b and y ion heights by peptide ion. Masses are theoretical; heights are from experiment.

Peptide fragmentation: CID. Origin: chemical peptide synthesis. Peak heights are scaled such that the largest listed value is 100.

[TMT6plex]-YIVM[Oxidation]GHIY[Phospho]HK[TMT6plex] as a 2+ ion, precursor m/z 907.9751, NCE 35
376.2757	100	y1
393.2336	54	b1
503.7573	16	y5²⁺
506.3176	35	b2
513.3347	32	y2
530.2966	3	b7²⁺
532.2680	9	y6²⁺
605.3860	69	b3
605.7857	24	y7²⁺
651.8114	5	b8²⁺
655.3199	14	y8²⁺
711.8619	21	y9²⁺
720.3409	11	b9²⁺
752.4214	47	b4
756.3643	41	y3
809.4429	37	b5
869.4484	61	y4
946.5018	31	b6
1006.5073	42	y5
1059.5858	30	b7
1063.5287	50	y6
1210.5641	28	y7
1302.6155	22	b8
1309.6326	26	y8
1422.7167	11	y9
1439.6744	41	b9

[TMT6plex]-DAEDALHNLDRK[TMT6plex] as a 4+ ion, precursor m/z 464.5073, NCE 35
266.6920	12	y2²⁺
324.2055	1	y3²⁺
337.8681	44	y6³⁺
345.1971	2	b1
376.2757	13	y1
380.7476	4	y4²⁺
399.2418	49	y8³⁺
416.2343	6	b2
437.7690	60	y5²⁺
480.5983	2	y10³⁺
491.2456	4	b7²⁺
504.2773	3	y11³⁺
506.2985	100	y6²⁺
532.3768	1	y2
545.2769	11	b3
548.2670	2	b8²⁺
562.8405	26	y7²⁺
598.3591	7	y8²⁺
655.8726	7	y9²⁺
660.3038	30	b4
662.3226	10	b10²⁺
731.3409	21	b5
844.4250	9	b6

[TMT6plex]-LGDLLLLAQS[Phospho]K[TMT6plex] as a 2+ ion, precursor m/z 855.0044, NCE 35
343.2543	6	b1
376.2757	42	y1
400.2757	5	b2
515.3027	100	b3
541.3146	4	y7²⁺
543.2741	7	y2
597.8567	1	y8²⁺
628.3867	23	b4
655.3701	4	y9²⁺
671.3327	7	y3
683.8809	2	y10²⁺
741.4708	66	b5
742.3698	48	y4
967.6389	56	b7
968.5379	36	y6
1038.6760	38	b8
1081.6219	8	y7
1166.7346	17	b9
1194.7061	36	y8
1309.7330	3	y9
1333.7330	4	b10
1366.7544	6	y10

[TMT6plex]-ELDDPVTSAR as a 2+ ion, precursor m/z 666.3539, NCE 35
359.2128	3	b1
472.2969	2	b2
587.3238	23	b3
630.3569	100	y6
702.3508	88	b4
745.3839	15	y7
860.4108	2	y8
898.4719	3	b6
973.4949	3	y9
1157.5887	1	b9

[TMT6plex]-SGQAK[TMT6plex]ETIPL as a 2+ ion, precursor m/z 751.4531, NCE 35
229.1547	1	y2
465.7923	2	b5²⁺
502.2823	3	b3
530.3136	6	b6²⁺
572.3290	2	y5
573.3194	1	b4
580.8374	38	b7²⁺
593.3557	2	y9²⁺
637.3795	100	b8²⁺
685.9058	16	b9²⁺
1000.6240	2	y7
1160.6676	1	b7
1273.7516	6	b8

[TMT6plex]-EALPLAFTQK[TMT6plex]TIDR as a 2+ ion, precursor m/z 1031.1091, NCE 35
359.2128	27	b1
403.2299	2	y3
430.2499	63	b2
504.2776	1	y4
543.3340	88	b3
640.3867	10	b4
654.8773	6	y9²⁺
711.4193	2	y10²⁺
753.4708	17	b5
759.9457	38	y11²⁺
779.4739	4	b10²⁺
816.4877	18	y12²⁺
824.5079	18	b6
829.9977	2	b11²⁺
852.0063	35	y13²⁺
861.5355	6	y5
886.5397	5	b12²⁺
944.0532	44	b13²⁺
971.5764	13	b7
989.5941	7	y6
1072.6240	6	b8
1090.6418	11	y7
1200.6826	3	b9
1237.7102	18	y8
1308.7473	21	y9
1421.8314	5	y10
1518.8842	100	y11
1557.9404	1	b10
1631.9683	11	y12
1658.9882	3	b11
1703.0054	11	y13
1772.0723	1	b12
1887.0991	42	b13

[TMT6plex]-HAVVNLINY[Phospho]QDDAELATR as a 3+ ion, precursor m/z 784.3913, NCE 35
230.6475	3	y4²⁺
269.1710	3	b3²⁺
276.1666	9	y2
318.7052	7	b4²⁺
330.6874	5	y6²⁺
347.2037	21	y3
367.2291	6	b1
375.7266	29	b5²⁺
388.2009	1	y7²⁺
432.2687	78	b6²⁺
438.2662	6	b2
445.7143	4	y8²⁺
460.2878	27	y4
488.8107	15	b7²⁺
509.7436	7	y9²⁺
537.3347	19	b3
545.8322	32	b8²⁺
589.3304	18	y5
631.2585	11	y10²⁺
636.4031	23	b4
660.3675	12	y6
667.3470	55	b9²⁺
688.2799	59	y11²⁺
731.3763	90	b10²⁺
744.8220	83	y12²⁺
750.4460	41	b5
775.3945	100	y7
788.8898	3	b11²⁺
801.3640	7	y13²⁺
846.4032	38	b12²⁺
858.3854	19	y14²⁺
863.5300	39	b6
881.9218	34	b13²⁺
890.4214	31	y8
907.9197	10	y15²⁺
946.4431	60	b14²⁺
957.4539	5	y16²⁺
976.6141	46	b7
992.9724	6	y17²⁺
1002.9851	61	b15²⁺
1018.4800	30	y9
1038.5037	45	b16²⁺
1089.0275	16	b17²⁺
1090.6571	25	b8
1261.5096	16	y10
1333.6866	2	b9
1375.5526	33	y11
1488.6366	3	y12